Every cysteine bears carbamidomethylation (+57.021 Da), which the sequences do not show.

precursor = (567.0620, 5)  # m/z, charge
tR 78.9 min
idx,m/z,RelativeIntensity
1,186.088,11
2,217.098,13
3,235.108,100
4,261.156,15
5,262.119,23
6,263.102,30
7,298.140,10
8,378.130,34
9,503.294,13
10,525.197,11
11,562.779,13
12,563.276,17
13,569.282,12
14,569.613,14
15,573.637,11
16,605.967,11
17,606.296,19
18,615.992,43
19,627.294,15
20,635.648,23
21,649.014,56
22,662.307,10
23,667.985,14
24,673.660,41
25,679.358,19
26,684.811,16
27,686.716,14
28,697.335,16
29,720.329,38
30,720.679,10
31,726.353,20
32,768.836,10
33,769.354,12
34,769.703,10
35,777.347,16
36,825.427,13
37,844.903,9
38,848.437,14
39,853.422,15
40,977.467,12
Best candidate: DFDFESANAQFNKEEIDREFHNK via the M+1 peak [very likely, 90%]
PTMs: none
Elemental formula: C124H176N34O43
Cleavages seen: 9 of 22
From protein: Protein LSM14 homolog A (LSM14A, Q8ND56)
Protein positions: 295-317
Organism: Homo sapiens
Precursor neutral mass: 2830.274 Da (M+1 peak)
Ion assignments:
261.156  y2
853.422  y13 2+
569.282  y13 3+
635.648  y15 3+
673.660  y16 3+
697.335  y17 3+
726.353  y18 3+
263.102  b2
378.130  b3
525.197  b4
844.903  y13-NH3 2+
235.108  a2
186.088  AN internal
262.119  FN internal
569.613  y13 3+ M+1

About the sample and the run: The sample was obtained from Homo sapiens. Experimental condition: strain: HCT116; material: cultured cells; health: colorectal cancer; extract: HAMMOC TiO2 phosphopeptide enrichment; method: single-shot label-free LC-MS/MS, Q Exactive; peptide input: 500 µg. Digestion enzyme: trypsin. Fragmentation used: HCD.